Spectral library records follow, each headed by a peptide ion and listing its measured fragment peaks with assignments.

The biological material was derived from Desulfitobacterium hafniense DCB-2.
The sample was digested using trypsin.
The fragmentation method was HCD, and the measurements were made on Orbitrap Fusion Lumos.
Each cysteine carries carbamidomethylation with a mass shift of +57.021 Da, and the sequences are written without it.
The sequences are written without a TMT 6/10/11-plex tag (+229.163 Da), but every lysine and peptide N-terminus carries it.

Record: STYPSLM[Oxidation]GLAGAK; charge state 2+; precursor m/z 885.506
mz 173.151 intensity 7
mz 176.161 intensity 8
mz 178.251 intensity 18
mz 185.094 intensity 6 [int(PS)]
mz 186.155 intensity 5
mz 188.161 intensity 8
mz 230.172 intensity 100 [whole tag]
mz 230.179 intensity 7
mz 273.215 intensity 10
mz 280.168 intensity 6
mz 289.210 intensity 15 [a1]
mz 317.205 intensity 37 [b1]
mz 374.227 intensity 11
mz 376.280 intensity 39 [y1]
mz 381.217 intensity 5
mz 390.259 intensity 31 [a2]
mz 400.243 intensity 19 [b2-H2O]
mz 418.254 intensity 89 [b2]
mz 447.318 intensity 18 [y2]
mz 504.339 intensity 53 [y3]
mz 509.298 intensity 10
mz 523.329 intensity 5
mz 535.314 intensity 5
mz 537.292 intensity 15
mz 553.324 intensity 85 [a3]
mz 563.309 intensity 15 [b3-H2O]
mz 575.377 intensity 49 [y4]
mz 581.319 intensity 78 [b3]
mz 678.373 intensity 5 [b4]
mz 688.462 intensity 16 [y5]
mz 737.410 intensity 15 [a5]
mz 745.484 intensity 45 [y6]
mz 747.395 intensity 6 [b5-H2O]
mz 765.405 intensity 39 [b5]
mz 818.467 intensity 20
mz 828.522 intensity 41 [y7-CH4SO]
mz 832.484 intensity 6
mz 844.500 intensity 9
mz 850.495 intensity 32 [a6]
mz 853.506 intensity 94 [p-CH4SO^2]
mz 859.527 intensity 9
mz 860.480 intensity 5 [b6-H2O]
mz 871.525 intensity 5
mz 877.993 intensity 6
mz 878.490 intensity 27 [b6]
mz 941.606 intensity 11 [y8-CH4SO]
mz 961.528 intensity 14 [b7-CH4SO]
mz 967.563 intensity 5
mz 1018.550 intensity 18 [b8-CH4SO]
mz 1028.639 intensity 18 [y9-CH4SO]
mz 1055.614 intensity 8
mz 1103.639 intensity 11
mz 1107.683 intensity 4
mz 1125.693 intensity 97 [y10-CH4SO]
mz 1131.634 intensity 17 [b9-CH4SO]
mz 1174.667 intensity 5
mz 1189.691 intensity 8 [y10]
mz 1202.672 intensity 11 [b10-CH4SO]
mz 1259.692 intensity 8 [b11-CH4SO]
mz 1288.755 intensity 12 [y11-CH4SO]
mz 1389.805 intensity 10 [y12-CH4SO]
mz 1476.839 intensity 8
mz 1547.877 intensity 17
mz 1550.880 intensity 11
ID confidence: near certain, 99%

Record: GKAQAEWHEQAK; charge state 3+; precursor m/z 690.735
mz 110.072 intensity 83 [Imm-H]
mz 116.072 intensity 9
mz 156.125 intensity 14
mz 159.093 intensity 24 [Imm-W]
mz 173.151 intensity 13
mz 176.161 intensity 10
mz 178.252 intensity 97
mz 186.155 intensity 11
mz 230.172 intensity 100 [whole tag]
mz 230.179 intensity 8
mz 239.116 intensity 14 [int(HE-CO)]
mz 267.111 intensity 16 [int(HE)]
mz 287.194 intensity 10 [b1]
mz 324.149 intensity 22 [int(WH)]
mz 376.280 intensity 57 [y1]
mz 377.161 intensity 12 [int(HEQ-H2O)]
mz 393.239 intensity 14
mz 395.170 intensity 8 [int(HEQ)]
mz 408.785 intensity 14
mz 421.244 intensity 18 [y5^2]
mz 422.281 intensity 26 [b4^2]
mz 443.803 intensity 11
mz 447.318 intensity 53 [y2]
mz 453.193 intensity 9 [int(EWH)]
mz 457.798 intensity 8 [b5^2]
mz 508.324 intensity 24
mz 522.322 intensity 98 [b6^2]
mz 558.348 intensity 10 [y3-NH3]
mz 575.377 intensity 55 [y3]
mz 597.365 intensity 8
mz 601.365 intensity 17
mz 601.866 intensity 28
mz 615.362 intensity 29 [b7^2]
mz 616.461 intensity 10 [a2]
mz 644.455 intensity 11 [b2]
mz 669.894 intensity 24
mz 683.892 intensity 15 [b8^2]
mz 684.395 intensity 21 [b8^2 13C]
mz 685.063 intensity 12 [p-NH3^3]
mz 704.421 intensity 74 [y4]
mz 715.492 intensity 13 [b3]
mz 748.414 intensity 16 [b9^2]
mz 757.473 intensity 8
mz 812.946 intensity 11
mz 841.480 intensity 33 [y5]
mz 843.554 intensity 20 [b4]
mz 860.525 intensity 10
mz 888.517 intensity 13
mz 889.517 intensity 14
mz 914.590 intensity 23 [b5]
mz 956.536 intensity 9
mz 957.536 intensity 22
mz 958.037 intensity 29
mz 1015.639 intensity 20 [a6]
mz 1027.561 intensity 10 [y6]
mz 1043.636 intensity 56 [b6]
mz 1072.586 intensity 11
mz 1074.598 intensity 17
mz 1201.720 intensity 18 [a7]
mz 1227.646 intensity 9 [y8]
mz 1229.712 intensity 19 [b7]
mz 1248.364 intensity 7
mz 1448.260 intensity 8
mz 1717.958 intensity 8
ID confidence: near certain, 99%

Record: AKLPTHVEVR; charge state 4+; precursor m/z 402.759
mz 110.072 intensity 100 [Imm-H]
mz 115.088 intensity 4
mz 116.072 intensity 5
mz 142.099 intensity 7
mz 158.094 intensity 17 [y1-NH3]
mz 171.115 intensity 4
mz 175.121 intensity 37 [y1]
mz 183.115 intensity 6
mz 201.126 intensity 15 [int(VE-CO)]
mz 209.142 intensity 11 [int(HV-CO)]
mz 229.121 intensity 14 [int(VE)]
mz 230.173 intensity 34 [whole tag]
mz 237.137 intensity 8 [int(HV)]
mz 239.117 intensity 3 [int(TH)]
mz 257.164 intensity 15 [y2-NH3]
mz 273.215 intensity 4 [a1]
mz 274.190 intensity 63 [y2]
mz 301.211 intensity 8 [b1]
mz 315.743 intensity 26
mz 318.238 intensity 4
mz 320.186 intensity 10 [y5^2]
mz 329.239 intensity 3
mz 329.740 intensity 63 [b2^2]
mz 330.274 intensity 3
mz 348.171 intensity 6 [int(HVE-H2O)]
mz 366.181 intensity 4 [int(HVE)]
mz 368.197 intensity 5
mz 371.784 intensity 3
mz 372.285 intensity 62
mz 385.224 intensity 8 [y3-H2O]
mz 385.781 intensity 5
mz 386.208 intensity 5 [y3-NH3]
mz 386.283 intensity 79 [b3^2]
mz 420.812 intensity 5
mz 429.307 intensity 4
mz 434.810 intensity 4 [b4^2]
mz 449.324 intensity 5
mz 463.321 intensity 21
mz 471.337 intensity 38
mz 476.329 intensity 23 [b5-H2O^2]
mz 485.277 intensity 3 [y4-NH3]
mz 485.335 intensity 34 [b5^2]
mz 500.348 intensity 8
mz 501.344 intensity 8
mz 502.304 intensity 56 [y4]
mz 503.354 intensity 6
mz 539.867 intensity 6
mz 553.865 intensity 3 [b6^2]
mz 585.437 intensity 4
mz 588.443 intensity 4
mz 589.443 intensity 4
mz 613.432 intensity 6
mz 614.430 intensity 7
mz 616.439 intensity 6
mz 639.364 intensity 20 [y5]
mz 658.473 intensity 5 [b2]
mz 740.412 intensity 8 [y6]
mz 771.557 intensity 4 [b3]
mz 783.539 intensity 3
mz 784.538 intensity 4
mz 793.523 intensity 3
mz 794.522 intensity 3
mz 796.530 intensity 3
mz 837.466 intensity 9 [y7]
ID confidence: near certain, 99%

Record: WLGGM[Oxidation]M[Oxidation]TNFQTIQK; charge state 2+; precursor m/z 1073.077
mz 120.082 intensity 3 [Imm-F]
mz 173.151 intensity 7
mz 175.158 intensity 3
mz 176.161 intensity 5
mz 186.155 intensity 5
mz 188.161 intensity 5
mz 230.172 intensity 100 [whole tag]
mz 230.179 intensity 4
mz 376.280 intensity 28 [y1]
mz 388.259 intensity 33 [a1]
mz 416.254 intensity 49 [b1]
mz 486.329 intensity 3 [y2-H2O]
mz 487.313 intensity 6 [y2-NH3]
mz 501.344 intensity 9 [a2]
mz 504.340 intensity 34 [y2]
mz 529.339 intensity 21 [b2]
mz 586.361 intensity 11 [b3]
mz 617.425 intensity 17 [y3]
mz 643.383 intensity 14 [b4]
mz 698.426 intensity 4
mz 718.473 intensity 19 [y4]
mz 726.421 intensity 9 [b5-CH4SO]
mz 755.448 intensity 7
mz 790.420 intensity 3 [b5]
mz 809.459 intensity 4
mz 829.509 intensity 4 [y5-NH3]
mz 846.533 intensity 8 [y5]
mz 910.508 intensity 3
mz 987.565 intensity 3
mz 989.562 intensity 3
mz 993.603 intensity 6 [y6]
mz 996.568 intensity 8
mz 1000.571 intensity 3
mz 1001.066 intensity 5
mz 1009.077 intensity 4
mz 1009.578 intensity 36
mz 1024.551 intensity 10
mz 1034.066 intensity 4
mz 1041.578 intensity 5
mz 1088.550 intensity 3 [b8-CH4SO]
mz 1107.646 intensity 14 [y7]
mz 1108.649 intensity 14 [y7 13C]
mz 1143.626 intensity 3
mz 1144.629 intensity 4
mz 1163.655 intensity 3
mz 1171.622 intensity 4
mz 1172.625 intensity 5
mz 1208.696 intensity 4 [y8]
mz 1209.698 intensity 5
mz 1216.664 intensity 4
mz 1217.666 intensity 5
mz 1291.732 intensity 3 [y9-CH4SO]
mz 1292.736 intensity 4 [y9-CH4SO 13C]
mz 1299.680 intensity 5
mz 1300.684 intensity 6
mz 1357.720 intensity 3
mz 1383.720 intensity 3
mz 1401.733 intensity 5
mz 1432.793 intensity 3
mz 1488.812 intensity 5
mz 1489.817 intensity 8
mz 1514.816 intensity 3
mz 1602.901 intensity 5
mz 1860.021 intensity 4
ID confidence: near certain, 99%

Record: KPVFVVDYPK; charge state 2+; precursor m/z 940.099
mz 156.124 intensity 4
mz 169.135 intensity 4 [int(PV-CO)]
mz 173.151 intensity 7
mz 176.161 intensity 6
mz 178.249 intensity 12
mz 178.256 intensity 16
mz 179.249 intensity 3
mz 188.161 intensity 7
mz 197.130 intensity 8 [int(PV)]
mz 229.168 intensity 3
mz 230.163 intensity 3
mz 230.172 intensity 100 [whole tag]
mz 230.179 intensity 7
mz 247.146 intensity 3 [int(VF)]
mz 247.199 intensity 4
mz 313.246 intensity 5
mz 344.200 intensity 12 [int(PVF)]
mz 376.279 intensity 21 [y1]
mz 429.309 intensity 4
mz 430.306 intensity 3
mz 432.316 intensity 3
mz 433.313 intensity 3
mz 443.269 intensity 7 [int(PVFV)]
mz 452.320 intensity 3
mz 458.286 intensity 5
mz 461.243 intensity 3 [int(FVVD)]
mz 465.817 intensity 5
mz 473.333 intensity 51 [y2]
mz 515.354 intensity 3 [b5^2]
mz 515.853 intensity 4 [b5^2 13C]
mz 559.438 intensity 32 [a1]
mz 587.433 intensity 64 [b1]
mz 622.400 intensity 6 [b7^2]
mz 622.902 intensity 8 [b7^2 13C]
mz 636.397 intensity 33 [y3]
mz 657.364 intensity 4 [int(PVFVVD)]
mz 658.368 intensity 5
mz 751.424 intensity 7 [y4]
mz 755.560 intensity 6 [a3]
mz 783.557 intensity 12 [b3]
mz 815.415 intensity 3
mz 850.494 intensity 5 [y5]
mz 902.630 intensity 7 [a4]
mz 930.625 intensity 16 [b4]
mz 950.565 intensity 4
mz 1029.695 intensity 7 [b5]
mz 1030.698 intensity 10
mz 1086.653 intensity 4
mz 1087.664 intensity 4
mz 1096.633 intensity 3 [y7]
mz 1097.639 intensity 4 [y7 13C]
mz 1128.765 intensity 7 [b6]
mz 1135.629 intensity 3
mz 1243.791 intensity 24 [b7]
mz 1244.793 intensity 38
mz 1292.751 intensity 7 [y9]
mz 1293.756 intensity 16
mz 1379.863 intensity 5
mz 1406.861 intensity 3 [b8]
mz 1407.857 intensity 8
mz 1651.015 intensity 4
mz 1722.065 intensity 4
mz 1725.074 intensity 4
mz 1803.793 intensity 3
ID confidence: near certain, 99%

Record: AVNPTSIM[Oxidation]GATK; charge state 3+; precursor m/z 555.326
mz 120.082 intensity 3
mz 171.114 intensity 5
mz 173.130 intensity 5
mz 173.151 intensity 2
mz 177.071 intensity 3 [int(M[Oxidation]G-CO)]
mz 180.104 intensity 8
mz 181.099 intensity 4
mz 186.155 intensity 2
mz 188.161 intensity 2
mz 205.066 intensity 7 [int(M[Oxidation]G)]
mz 212.105 intensity 3 [int(NP)]
mz 224.105 intensity 2
mz 230.172 intensity 39 [whole tag]
mz 250.121 intensity 9
mz 268.132 intensity 4
mz 273.215 intensity 7 [a1]
mz 276.104 intensity 2 [int(M[Oxidation]GA)]
mz 283.682 intensity 2
mz 301.210 intensity 20 [b1]
mz 325.201 intensity 5
mz 333.714 intensity 6
mz 339.198 intensity 7
mz 344.289 intensity 3
mz 344.717 intensity 3
mz 347.712 intensity 11
mz 372.285 intensity 6 [a2]
mz 373.709 intensity 5
mz 376.280 intensity 25 [y1]
mz 377.230 intensity 4
mz 382.223 intensity 10
mz 391.228 intensity 12
mz 400.280 intensity 28 [b2]
mz 417.307 intensity 3
mz 424.768 intensity 4
mz 459.318 intensity 3 [y2-H2O]
mz 469.302 intensity 6
mz 477.328 intensity 33 [y2]
mz 486.329 intensity 8 [a3]
mz 502.288 intensity 3
mz 513.320 intensity 2
mz 514.324 intensity 100 [b3]
mz 533.826 intensity 4
mz 548.366 intensity 10 [y3]
mz 587.378 intensity 6 [y4-H2O]
mz 605.388 intensity 45 [y4]
mz 611.378 intensity 4 [b4]
mz 615.373 intensity 4
mz 661.403 intensity 6
mz 668.400 intensity 5
mz 670.415 intensity 3
mz 684.431 intensity 5 [a5]
mz 688.426 intensity 26 [y5-CH4SO]
mz 694.416 intensity 6 [b5-H2O]
mz 712.427 intensity 11 [b5]
mz 737.420 intensity 2
mz 752.424 intensity 6 [y5]
mz 755.434 intensity 2
mz 763.438 intensity 3
mz 771.464 intensity 6 [a6]
mz 781.448 intensity 31 [b6-H2O]
mz 799.459 intensity 19 [b6]
mz 801.512 intensity 3 [y6-CH4SO]
mz 888.544 intensity 4 [y7-CH4SO]
mz 952.544 intensity 2 [y7]
ID confidence: near certain, 99%